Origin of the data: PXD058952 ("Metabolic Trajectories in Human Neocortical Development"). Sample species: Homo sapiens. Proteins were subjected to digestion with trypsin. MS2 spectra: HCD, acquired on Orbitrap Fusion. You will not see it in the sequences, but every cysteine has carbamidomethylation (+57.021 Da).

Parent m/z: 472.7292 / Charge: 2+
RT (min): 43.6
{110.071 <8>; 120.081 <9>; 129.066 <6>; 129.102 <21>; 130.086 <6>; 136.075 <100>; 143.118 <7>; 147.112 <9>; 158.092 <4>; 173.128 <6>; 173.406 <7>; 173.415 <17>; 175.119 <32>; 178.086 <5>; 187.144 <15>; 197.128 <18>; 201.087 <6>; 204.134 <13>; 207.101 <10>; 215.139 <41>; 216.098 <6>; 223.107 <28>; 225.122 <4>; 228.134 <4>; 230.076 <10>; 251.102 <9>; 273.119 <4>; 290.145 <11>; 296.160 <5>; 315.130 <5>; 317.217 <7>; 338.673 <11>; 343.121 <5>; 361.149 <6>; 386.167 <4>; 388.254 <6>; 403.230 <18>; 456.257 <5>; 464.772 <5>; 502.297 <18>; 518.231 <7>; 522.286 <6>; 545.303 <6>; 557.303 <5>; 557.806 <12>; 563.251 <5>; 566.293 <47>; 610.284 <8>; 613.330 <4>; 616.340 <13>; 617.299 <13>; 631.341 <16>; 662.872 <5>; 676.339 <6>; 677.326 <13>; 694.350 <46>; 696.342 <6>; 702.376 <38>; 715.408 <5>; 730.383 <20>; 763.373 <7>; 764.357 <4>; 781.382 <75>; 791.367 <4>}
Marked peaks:
- imm Y, 136.075
- y6, 781.382
- y4, 566.293
- y5, 694.350
- y1, 175.119
- a2, 223.107
- y3, 403.230
- y5-NH3, 677.326
- y2, 290.145
- y5-H2O 2+, 338.673
- b2, 251.102
- y6-H2O, 763.373
- b3-H2O, 361.149
- y5-H2O, 676.339
- int. SQ, 216.098
- y2-NH3, 273.119
- y6-NH3, 764.357
- y1-NH3, 158.092
Likeliest peptide: YSQYLDR
Confidence: high, 99%
Elemental formula: C42H61N11O14
Theoretical neutral mass: 943.4399 Da
Precursor mass error: +4.1 ppm
Matched intensity: 48%
Source protein: Spliceosome associated factor 3, U4/U6 recycling protein (SART3, Q15020)
Protein positions: 350-356
Observed mass: 943.444 Da